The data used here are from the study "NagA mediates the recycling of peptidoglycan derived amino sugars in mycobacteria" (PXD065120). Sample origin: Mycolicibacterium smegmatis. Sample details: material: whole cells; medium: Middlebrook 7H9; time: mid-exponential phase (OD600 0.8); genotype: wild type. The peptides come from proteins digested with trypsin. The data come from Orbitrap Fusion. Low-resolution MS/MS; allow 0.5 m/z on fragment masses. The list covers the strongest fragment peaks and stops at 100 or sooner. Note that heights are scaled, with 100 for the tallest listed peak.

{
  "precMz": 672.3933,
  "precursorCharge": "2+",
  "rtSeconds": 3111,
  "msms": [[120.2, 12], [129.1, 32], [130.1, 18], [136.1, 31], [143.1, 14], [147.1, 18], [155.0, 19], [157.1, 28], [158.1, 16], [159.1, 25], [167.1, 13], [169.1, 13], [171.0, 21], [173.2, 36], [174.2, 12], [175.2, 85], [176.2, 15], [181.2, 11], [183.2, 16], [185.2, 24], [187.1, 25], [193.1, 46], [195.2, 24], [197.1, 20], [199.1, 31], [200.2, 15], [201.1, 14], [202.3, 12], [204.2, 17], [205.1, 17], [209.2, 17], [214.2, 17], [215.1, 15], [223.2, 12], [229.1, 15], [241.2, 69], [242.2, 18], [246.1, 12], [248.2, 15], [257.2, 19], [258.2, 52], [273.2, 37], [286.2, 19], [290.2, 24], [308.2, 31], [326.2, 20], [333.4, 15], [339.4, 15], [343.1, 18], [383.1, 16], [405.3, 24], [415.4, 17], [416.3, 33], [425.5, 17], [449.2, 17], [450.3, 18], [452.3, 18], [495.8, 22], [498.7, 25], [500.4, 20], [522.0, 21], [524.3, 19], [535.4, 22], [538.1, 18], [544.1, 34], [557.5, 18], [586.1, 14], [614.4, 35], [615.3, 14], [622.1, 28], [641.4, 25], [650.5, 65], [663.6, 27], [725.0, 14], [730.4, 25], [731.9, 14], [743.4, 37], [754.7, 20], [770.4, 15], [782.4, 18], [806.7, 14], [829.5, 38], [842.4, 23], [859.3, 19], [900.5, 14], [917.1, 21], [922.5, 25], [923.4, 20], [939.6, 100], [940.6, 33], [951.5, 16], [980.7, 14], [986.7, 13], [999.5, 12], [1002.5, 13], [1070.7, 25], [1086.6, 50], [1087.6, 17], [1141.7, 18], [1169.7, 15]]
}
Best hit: TRFPVEVVAAVR
Certainty: almost certain, 99%
Mods: none
Molecular formula: C61H102N18O16
Bond coverage: 11 of 11
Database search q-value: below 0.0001
Observed mass: 1342.772 Da
Explained peaks:
imm F 120.2
y1 175.2
b2-NH3 241.2
y2-NH3 257.2
b2 258.2
b3 405.3
y4 416.3
y10²⁺ 544.1
y6 614.4
y6 iso1 615.3
y11²⁺ 622.1
p-H2O²⁺ 663.6
b6 730.4
y7 743.4
b7 829.5
y8 842.4
y9-NH3 922.5
y9 939.6
y9 iso1 940.6
b9 999.5
b10 1070.7
y10 1086.6
y10 iso1 1087.6
b11 1169.7